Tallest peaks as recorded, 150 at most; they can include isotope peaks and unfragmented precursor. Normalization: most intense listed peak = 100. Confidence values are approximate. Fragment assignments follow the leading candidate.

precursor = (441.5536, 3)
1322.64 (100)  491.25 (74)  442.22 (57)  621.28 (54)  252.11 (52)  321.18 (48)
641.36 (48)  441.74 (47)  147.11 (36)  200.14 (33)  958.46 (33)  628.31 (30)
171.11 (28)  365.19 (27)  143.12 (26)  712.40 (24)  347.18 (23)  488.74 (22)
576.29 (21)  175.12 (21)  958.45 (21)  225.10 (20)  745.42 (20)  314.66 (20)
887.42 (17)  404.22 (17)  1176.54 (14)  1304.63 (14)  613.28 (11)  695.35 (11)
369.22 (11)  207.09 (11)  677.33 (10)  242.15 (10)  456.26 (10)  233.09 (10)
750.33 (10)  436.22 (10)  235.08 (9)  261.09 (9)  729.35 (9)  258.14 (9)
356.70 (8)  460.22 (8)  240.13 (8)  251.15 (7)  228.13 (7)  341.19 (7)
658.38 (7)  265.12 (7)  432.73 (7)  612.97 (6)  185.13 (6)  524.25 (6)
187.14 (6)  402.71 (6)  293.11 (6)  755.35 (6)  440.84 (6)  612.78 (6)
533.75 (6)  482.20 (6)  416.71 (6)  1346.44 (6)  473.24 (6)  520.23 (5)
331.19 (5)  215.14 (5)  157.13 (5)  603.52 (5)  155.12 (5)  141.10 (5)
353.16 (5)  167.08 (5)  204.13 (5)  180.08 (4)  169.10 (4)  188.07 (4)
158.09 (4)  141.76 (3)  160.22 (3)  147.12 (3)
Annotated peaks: y1 +K 147.11, y4 +GAE 404.22, y5 +S 491.25, y6 +H 628.31, y6²⁺ 314.66, y7 +T 729.35, y9 +GT 887.42, y10 +A 958.46, b2 +HN 252.11, b3 +I 365.19, b7 695.35, b8²⁺ +H 416.71, b9²⁺ +S 460.22, b10²⁺ +G 488.74, b11²⁺ +A 524.25, b12 +E 1176.54, y2-H2O 258.14, y5-H2O 473.24, b2-NH3 235.08, b3-H2O 347.18, b6-H2O 576.29, b7-H2O 677.33, b10-H2O 958.45, prec 1322.64, internal IA-CO 157.13, internal IA 185.13, internal NI-CO 200.14, internal HS-H2O 207.09, internal HS 225.10, internal NI 228.13, internal IAG 242.15, internal HSGA 353.16
Likeliest peptide: HNIAGTTHSGAEK, 99%
PTMs: none
Molecular formula: C54H87N19O20
Calculated monoisotopic mass: 1321.6375 Da
Matched intensity: 52%
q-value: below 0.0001
Taxon: Homo sapiens
Measured neutral mass: 1321.639 Da
Residues the ladder does not order: H1-N2, G5-T6

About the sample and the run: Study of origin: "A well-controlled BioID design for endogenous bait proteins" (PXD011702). Species sampled: Homo sapiens. The sample: strain: HCT116; material: cells; treatment: doxorubicin and biotin; dose: doxorubicin 1 µM; biotin 50 µM; time: 24 h; medium: McCoy's 5A with dialyzed FBS; extract: streptavidin enrichment of biotinylated proteins. The enzyme used for digestion was trypsin. Spectra from Q Exactive. The peak lists were processed by MaxQuant, which moves fragments of known charge to their 1+ m/z.